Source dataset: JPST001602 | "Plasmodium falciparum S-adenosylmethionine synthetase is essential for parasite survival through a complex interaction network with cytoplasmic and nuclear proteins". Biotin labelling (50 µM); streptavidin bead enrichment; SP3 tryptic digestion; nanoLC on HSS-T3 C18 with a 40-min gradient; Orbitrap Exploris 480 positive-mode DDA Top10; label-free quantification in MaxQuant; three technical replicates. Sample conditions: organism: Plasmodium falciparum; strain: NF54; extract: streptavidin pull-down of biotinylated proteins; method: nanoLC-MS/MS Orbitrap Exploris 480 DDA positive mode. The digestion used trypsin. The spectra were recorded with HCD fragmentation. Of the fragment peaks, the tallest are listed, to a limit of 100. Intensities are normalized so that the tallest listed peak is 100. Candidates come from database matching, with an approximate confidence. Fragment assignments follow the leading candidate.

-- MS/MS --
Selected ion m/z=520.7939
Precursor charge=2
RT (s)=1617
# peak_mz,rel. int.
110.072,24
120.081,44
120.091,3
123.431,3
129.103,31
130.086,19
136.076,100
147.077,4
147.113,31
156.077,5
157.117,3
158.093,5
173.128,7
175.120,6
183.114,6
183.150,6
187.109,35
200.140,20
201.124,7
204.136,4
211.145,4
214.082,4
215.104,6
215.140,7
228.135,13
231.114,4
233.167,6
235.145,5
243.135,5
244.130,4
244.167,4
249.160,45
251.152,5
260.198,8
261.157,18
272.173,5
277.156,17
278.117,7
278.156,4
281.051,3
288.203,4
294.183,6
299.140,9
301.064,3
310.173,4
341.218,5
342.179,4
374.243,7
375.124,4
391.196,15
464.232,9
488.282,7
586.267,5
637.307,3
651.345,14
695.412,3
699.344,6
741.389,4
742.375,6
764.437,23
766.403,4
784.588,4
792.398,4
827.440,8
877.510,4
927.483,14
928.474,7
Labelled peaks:
- 136.076: immonium Y
- 249.160: a2+
- 147.113: y1+
- 129.103: y1-H2O+
- 764.437: y6+
- 200.140: internal-NI-CO
- 130.086: y1-NH3+
- 261.157: y2+
- 277.156: b2+
- 651.345: y5+
- 927.483: y7+
- 228.135: internal-NI
- 488.282: y4+
- 374.243: y3+
- 278.117: internal-YN
- 342.179: internal-NIN
- 244.130: y2-NH3+
First choice: IYLYNINK (99%)
Calculated mass: 1039.5702 Da; Precursor error: +2.9 ppm; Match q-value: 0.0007